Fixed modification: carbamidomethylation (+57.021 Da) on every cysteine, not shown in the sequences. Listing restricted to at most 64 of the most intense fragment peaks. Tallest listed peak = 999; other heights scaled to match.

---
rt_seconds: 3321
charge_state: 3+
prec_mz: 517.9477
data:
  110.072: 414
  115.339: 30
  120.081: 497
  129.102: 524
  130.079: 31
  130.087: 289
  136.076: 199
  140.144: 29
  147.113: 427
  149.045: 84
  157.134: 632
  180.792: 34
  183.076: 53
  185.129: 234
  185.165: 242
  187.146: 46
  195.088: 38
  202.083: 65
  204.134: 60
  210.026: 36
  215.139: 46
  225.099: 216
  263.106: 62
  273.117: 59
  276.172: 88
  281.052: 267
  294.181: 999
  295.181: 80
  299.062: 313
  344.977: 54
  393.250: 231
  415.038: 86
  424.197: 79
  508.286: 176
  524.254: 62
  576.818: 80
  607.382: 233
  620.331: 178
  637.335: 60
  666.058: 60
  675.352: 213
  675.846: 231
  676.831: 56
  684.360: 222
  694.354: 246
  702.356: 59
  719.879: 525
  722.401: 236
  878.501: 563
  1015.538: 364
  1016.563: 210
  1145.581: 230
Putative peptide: IAQSHHGVDTLVFK
Estimated confidence: confident, 99%
Modified residues: none
Formula: C70H110N20O20
Calculated monoisotopic mass: 1550.8205 Da
Intensity explained: 73%
Backbone bonds with an ion: 11 of 13
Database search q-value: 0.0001
From protein: Flagellar biosynthesis protein FlhF (flhF, O25679)
Species: Helicobacter pylori
Measured neutral mass: 1550.821 Da
Stretches of unproven order: G7-V8, T10-L11
Annotation: imm H 110.07; imm F 120.08; y1-H2O 129.10; y1-NH3 130.09; y1 147.11; a2 157.13; b2 185.13; int. TL-CO 187.15; int. HG 195.09; int. TL 215.14; int. SH 225.10; y2-H2O 276.17; y2 294.18; b3-H2O 295.18; y3 393.25; int. AQSH 424.20; y9++ 508.29; y10++ 576.82; y5 607.38; y11++ 620.33; y12-H2O++ 675.35; y12-NH3++ 675.85; y12++ 684.36; b13-H2O++ 694.35; y13++ 719.88; y6 722.40; y8 878.50

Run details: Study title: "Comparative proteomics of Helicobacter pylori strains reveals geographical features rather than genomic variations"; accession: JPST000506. Sample details: organism: Helicobacter pylori. The protein sample was treated with trypsin for digestion.